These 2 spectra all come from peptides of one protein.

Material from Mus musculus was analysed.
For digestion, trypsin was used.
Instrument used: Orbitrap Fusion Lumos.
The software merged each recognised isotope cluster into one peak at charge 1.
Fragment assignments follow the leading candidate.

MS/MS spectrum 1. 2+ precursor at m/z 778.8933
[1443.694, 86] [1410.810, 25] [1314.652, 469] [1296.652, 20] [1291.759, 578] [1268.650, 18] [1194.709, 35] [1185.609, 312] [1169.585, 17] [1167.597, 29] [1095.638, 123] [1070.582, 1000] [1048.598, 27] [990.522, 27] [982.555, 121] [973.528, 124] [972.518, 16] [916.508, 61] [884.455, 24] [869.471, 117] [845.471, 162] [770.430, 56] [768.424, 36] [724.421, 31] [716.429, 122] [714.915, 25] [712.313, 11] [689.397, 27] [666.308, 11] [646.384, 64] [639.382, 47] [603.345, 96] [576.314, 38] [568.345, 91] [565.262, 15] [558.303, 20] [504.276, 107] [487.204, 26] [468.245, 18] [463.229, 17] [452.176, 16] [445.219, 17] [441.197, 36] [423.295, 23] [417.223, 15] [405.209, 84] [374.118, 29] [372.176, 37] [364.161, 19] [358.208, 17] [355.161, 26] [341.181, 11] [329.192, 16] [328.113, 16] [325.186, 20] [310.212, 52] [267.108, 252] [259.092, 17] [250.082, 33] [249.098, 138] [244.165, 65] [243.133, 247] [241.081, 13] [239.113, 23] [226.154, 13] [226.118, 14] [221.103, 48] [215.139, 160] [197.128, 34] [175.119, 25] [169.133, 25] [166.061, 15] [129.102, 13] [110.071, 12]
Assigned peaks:
- 1070.582: y(10)
- 1314.652: y(12)
- 1185.609: y(11)
- 243.133: b(2)
- 845.471: y(7)
- 215.139: a(2)
- 973.528: y(9)
- 716.429: y(6)
- 504.276: y(4)
- 603.345: y(5)
- 1443.694: y(13)
- 405.209: y(3)
- 916.508: y(8)
- 372.176: b(3)
- 374.118: int. EES[Formyl]
- 1167.597: y(11)-H2O
- 487.204: b(4)
- 355.161: int. PGAE
- 175.119: y(1)
- 1296.652: y(12)-H2O
- 468.245: int. PGAEL
- 259.092: int. EE
- 226.118: int. PGA
- 241.081: int. EE-H2O
- 712.313: b(7)
Peptide call: IEES[Formyl]PGAELVVTER - highly likely

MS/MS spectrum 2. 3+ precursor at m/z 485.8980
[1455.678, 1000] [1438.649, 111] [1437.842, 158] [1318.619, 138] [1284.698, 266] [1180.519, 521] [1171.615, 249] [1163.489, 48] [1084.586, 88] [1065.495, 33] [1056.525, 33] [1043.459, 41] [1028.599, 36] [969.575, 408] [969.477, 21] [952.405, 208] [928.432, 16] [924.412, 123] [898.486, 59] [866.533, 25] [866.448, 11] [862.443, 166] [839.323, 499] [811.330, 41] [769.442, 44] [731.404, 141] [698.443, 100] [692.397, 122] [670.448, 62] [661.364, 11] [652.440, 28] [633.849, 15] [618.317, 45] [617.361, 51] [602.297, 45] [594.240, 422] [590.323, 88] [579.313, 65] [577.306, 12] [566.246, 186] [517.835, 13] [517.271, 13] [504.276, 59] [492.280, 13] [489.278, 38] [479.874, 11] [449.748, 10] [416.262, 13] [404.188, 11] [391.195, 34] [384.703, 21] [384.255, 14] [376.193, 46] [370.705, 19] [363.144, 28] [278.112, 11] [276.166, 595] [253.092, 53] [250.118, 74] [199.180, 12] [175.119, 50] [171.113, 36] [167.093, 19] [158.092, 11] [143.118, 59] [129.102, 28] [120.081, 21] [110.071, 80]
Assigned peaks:
- 1455.678: precursor
- 276.166: y(2)
- 1180.519: b(9)
- 839.323: b(6)
- 594.240: b(4)
- 952.405: b(7)
- 566.246: a(4)
- 862.443: y(7)
- 731.404: y(6)
- 1318.619: y(10)
- 924.412: a(7)
- 110.071: Imm-H
- 504.276: y(4)
- 253.092: b(2)
- 617.361: y(5)
- 175.119: y(1)
- 1163.489: b(9)-NH3
- 602.297: y(9)^2
- 811.330: a(6)
- 391.195: y(3)
- 1056.525: y(8)
- 1065.495: b(8)
- 363.144: b(5)^2
- 120.081: Imm-F
- 158.092: y(1)-NH3
Peptide call: HDFH[Carbamidomethyl]MNILDTR - highly likely

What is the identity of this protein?
Programmed cell death protein 1 (Pdcd1, Q02242).

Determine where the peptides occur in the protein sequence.
HDFHMNILDTR (104-114), IEESPGAELVVTER (134-147).

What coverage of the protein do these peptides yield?
25/288 residues (9%).